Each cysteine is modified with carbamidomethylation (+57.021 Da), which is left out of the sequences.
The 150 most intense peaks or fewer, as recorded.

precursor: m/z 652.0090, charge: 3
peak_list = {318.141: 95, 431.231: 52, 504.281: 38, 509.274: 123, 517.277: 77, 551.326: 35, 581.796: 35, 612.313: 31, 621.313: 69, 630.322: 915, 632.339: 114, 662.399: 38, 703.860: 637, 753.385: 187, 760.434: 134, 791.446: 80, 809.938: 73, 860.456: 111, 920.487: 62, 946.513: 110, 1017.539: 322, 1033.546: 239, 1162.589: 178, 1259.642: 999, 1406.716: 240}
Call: SFTLVFPESWKQESLR 99%
Modified residues: none; Precursor mass error: +2.8 ppm; Cleavages seen: 10 of 15; Stretches of unproven order: S1-F2, L4-V5, E13-R16
Labelled peaks:
431.23: b4-H2O
504.28: y4
517.28: y8++
581.80: y9++
621.31: y10-H2O++
630.32: y10++
632.34: y5
703.86: y11++
760.43: y6
809.94: y13++
860.46: y14++
946.51: y7
1033.55: y8
1162.59: y9
1259.64: y10
1406.72: y11

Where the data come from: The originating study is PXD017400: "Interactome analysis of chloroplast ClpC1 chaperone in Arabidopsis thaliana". Sample species: Arabidopsis thaliana. Conditions of this sample: material: rosette leaf, StrepTactin affinity eluate. Protein cleavage by trypsin. The data come from Q Exactive.